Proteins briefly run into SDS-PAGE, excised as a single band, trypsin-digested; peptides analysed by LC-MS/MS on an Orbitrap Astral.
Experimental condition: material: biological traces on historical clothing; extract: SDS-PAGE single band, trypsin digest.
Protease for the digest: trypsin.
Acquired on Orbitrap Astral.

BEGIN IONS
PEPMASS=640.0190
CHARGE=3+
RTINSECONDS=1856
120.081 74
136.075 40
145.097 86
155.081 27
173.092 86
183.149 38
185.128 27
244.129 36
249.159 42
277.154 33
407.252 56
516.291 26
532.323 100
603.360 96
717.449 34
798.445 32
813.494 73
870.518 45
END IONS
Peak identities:
120.08  imm(F)
145.10  a2
155.08  b2-H2O
173.09  b2
185.13  LA internal
244.13  b3
407.25  y7^2+
532.32  y4
603.36  y5
813.49  y7
870.52  y8
Plausible peptides:
- TAAVAKEETFGPLAPLFR (probable, 90%)
Chemical formula: C89H140N22O25
Calculated mass: 1917.0360 Da
Explained intensity: 74%
Backbone bonds with an ion: 6 of 17
Observed mass: 1917.035 Da